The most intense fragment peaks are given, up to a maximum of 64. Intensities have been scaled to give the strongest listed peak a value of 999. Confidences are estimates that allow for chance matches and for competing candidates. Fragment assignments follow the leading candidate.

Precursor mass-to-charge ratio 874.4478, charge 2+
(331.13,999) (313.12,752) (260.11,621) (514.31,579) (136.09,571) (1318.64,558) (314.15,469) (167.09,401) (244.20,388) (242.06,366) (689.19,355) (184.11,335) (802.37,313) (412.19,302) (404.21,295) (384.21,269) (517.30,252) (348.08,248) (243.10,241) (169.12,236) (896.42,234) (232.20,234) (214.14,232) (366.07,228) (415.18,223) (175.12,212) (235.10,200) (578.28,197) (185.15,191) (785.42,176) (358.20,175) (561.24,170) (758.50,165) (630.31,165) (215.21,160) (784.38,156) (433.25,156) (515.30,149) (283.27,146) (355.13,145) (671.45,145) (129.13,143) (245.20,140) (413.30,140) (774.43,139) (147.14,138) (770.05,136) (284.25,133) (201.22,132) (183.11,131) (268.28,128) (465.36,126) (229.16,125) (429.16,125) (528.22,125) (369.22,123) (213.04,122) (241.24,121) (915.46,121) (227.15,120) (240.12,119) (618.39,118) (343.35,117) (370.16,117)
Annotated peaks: 147.14 [y1]; 244.20 [y2]; 404.21 [y3]; 517.30 [y4]; 630.31 [y5]; 758.50 [y6]; 1318.64 [y11]; 260.11 [b2]; 331.13 [b3]; 129.13 [y1-H2O]; 227.15 [y2-NH3]; 242.06 [b2-H2O]; 313.12 [b3-H2O]; 412.19 [b4-H2O]; 232.20 [a2]
Likeliest peptide: QMAVPSFTQQILC(+57.02)PK
ID confidence: very high, 99%
Mods: carbamidomethylation on C13 | Elemental formula: C77H126N20O22S2 | Intensity explained: 36% | Backbone bonds with an ion: 9 of 14 | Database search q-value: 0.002 | Protein match: Protein PAT1 homolog 1 (PATL1, Q86TB9) | Position in protein: 198-212 | Species: Homo sapiens | Residues the ladder does not order: Q1-M2, P5-Q9

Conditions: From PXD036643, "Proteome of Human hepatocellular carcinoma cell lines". The sample comes from Homo sapiens. Sample details: run type: fraction series; strain: HCCLM3; material: cultured cells; health: hepatocellular carcinoma; medium: DMEM with 10% fetal bovine serum; extract: whole-cell lysate tryptic peptides, high-pH reversed-phase fractionated; fraction: 1. The peptides result from digestion with trypsin. Instrument = Q Exactive HF; fragmentation = HCD. Fragment tolerance: 0.5 m/z.